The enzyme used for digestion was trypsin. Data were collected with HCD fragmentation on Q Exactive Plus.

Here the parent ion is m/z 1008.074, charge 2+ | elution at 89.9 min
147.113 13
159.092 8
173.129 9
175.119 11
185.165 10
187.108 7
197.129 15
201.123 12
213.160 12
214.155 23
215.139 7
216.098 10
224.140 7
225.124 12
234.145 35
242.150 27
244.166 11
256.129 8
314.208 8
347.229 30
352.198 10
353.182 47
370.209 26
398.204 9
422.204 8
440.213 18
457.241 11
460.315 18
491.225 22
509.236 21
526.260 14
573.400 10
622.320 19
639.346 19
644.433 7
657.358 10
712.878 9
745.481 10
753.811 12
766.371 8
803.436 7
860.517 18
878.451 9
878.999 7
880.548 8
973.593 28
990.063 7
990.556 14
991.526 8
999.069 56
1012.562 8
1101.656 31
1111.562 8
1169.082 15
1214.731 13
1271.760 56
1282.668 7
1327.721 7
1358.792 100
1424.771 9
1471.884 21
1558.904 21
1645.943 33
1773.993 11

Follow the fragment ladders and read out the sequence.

Precursor m/z = 1008.074, charge = 2+, neutral mass = 2014.133 Da.

From the C-terminus, the y series, with water plus one proton (19.018) as its origin:
y1 147.113: +128.095 = K
y2 234.145: +87.032 = S
y3 347.229: +113.084 = L/I
y4 460.315: +113.086 = L/I
y5 573.400: +113.085 = L/I
y6 644.433: +71.033 = A
y7 745.481: +101.048 = T
y8 860.517: +115.036 = D
y9 973.593: +113.076 = L/I
y10 1101.656: +128.063 = Q
y11 1214.731: +113.075 = L/I
y12 1271.760: +57.029 = G
y13 1358.792: +87.032 = S
y14 1471.884: +113.092 = L/I
y15 1558.904: +87.020 = S
y16 1645.943: +87.039 = S
y17 1773.993: +128.050 = Q
Spacing between the final y ion and MH+: 241.15 = a gap that could be L/I + Q

From a start of one proton (1.007), the b ions read from the N-terminal end:
b2 242.150: +241.143 = a gap that could be L/I + Q
b3 370.209: +128.059 = Q
b4 457.241: +87.032 = S
b6 657.358: +200.117 = a gap that could be L/I + S, or T + V

These singly charged ions give only part of the sequence: [241.143 Da]QSSLSGLQLDTALLLSK. Each L may be isoleucine.

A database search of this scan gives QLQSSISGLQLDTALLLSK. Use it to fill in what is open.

241.143 Da is QL, whose residues add up to 241.143.
The peptide's calculated mass is 2014.131 Da.

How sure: 99%
Peak assignments: 1358.792 y13; 1271.760 y12; 999.069 precursor-H2O++; 353.182 b3-NH3; 234.145 y2; 1645.943 y16; 1101.656 y10; 347.229 y3; 973.593 y9; 242.150 b2; 370.209 b3; 214.155 a2; 1471.884 y14; 1558.904 y15; 639.346 b6-H2O; 460.315 y4; 860.517 y8; 440.213 b4-NH3; 526.260 b5-H2O; 147.113 y1; 1214.731 y11; 225.124 b2-NH3; 201.123 int SI; 1773.993 y17; 457.241 b4; 745.481 y7; 573.400 y5; 216.098 int QS; 657.358 b6; 352.198 b3-H2O; 173.129 int SI-CO; 314.208 int LLS; 224.140 b2-H2O; 644.433 y6; 878.999 y17-NH3++